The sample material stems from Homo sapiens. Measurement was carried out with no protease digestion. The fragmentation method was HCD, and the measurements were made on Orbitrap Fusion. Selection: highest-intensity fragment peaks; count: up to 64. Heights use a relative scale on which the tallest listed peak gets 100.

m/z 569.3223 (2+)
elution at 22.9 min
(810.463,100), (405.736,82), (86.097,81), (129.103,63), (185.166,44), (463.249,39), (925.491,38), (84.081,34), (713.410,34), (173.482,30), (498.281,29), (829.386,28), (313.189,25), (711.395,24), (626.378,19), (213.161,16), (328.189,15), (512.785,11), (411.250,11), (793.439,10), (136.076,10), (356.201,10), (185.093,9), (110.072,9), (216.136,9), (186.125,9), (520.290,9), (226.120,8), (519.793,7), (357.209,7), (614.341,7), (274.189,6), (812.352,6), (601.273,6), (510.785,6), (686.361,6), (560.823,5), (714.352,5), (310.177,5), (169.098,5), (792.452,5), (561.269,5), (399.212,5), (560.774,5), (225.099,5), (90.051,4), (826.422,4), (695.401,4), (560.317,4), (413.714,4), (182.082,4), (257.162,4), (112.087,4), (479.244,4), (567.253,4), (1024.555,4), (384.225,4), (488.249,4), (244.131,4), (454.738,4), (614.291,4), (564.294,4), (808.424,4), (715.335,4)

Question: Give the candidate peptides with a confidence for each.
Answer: IVDPSKSHRV 99%

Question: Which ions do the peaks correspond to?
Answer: K-17 immonium at 84.08, L/I immonium at 86.10, H immonium at 110.07, R-17 immonium at 112.09, int(PS) at 185.09, a2 at 185.17, b2 at 213.16, int(SK) at 216.14, int(SH) at 225.10, y2-17 at 257.16, y2 at 274.19, b3-18 at 310.18, int(PSK) at 313.19, b3 at 328.19, y6(2+) at 357.21, y7(2+) at 405.74, y3 at 411.25, y8-17(2+) at 454.74, y8(2+) at 463.25, y4 at 498.28, b9(2+) at 510.79, y9(2+) at 512.79, parent-18(2+) at 560.32, parent-18(2+) 13C at 560.82, y5 at 626.38, y6-18 at 695.40, y6 at 713.41, y7-18 at 792.45, y7-17 at 793.44, y7 at 810.46, y8 at 925.49, y9 at 1024.56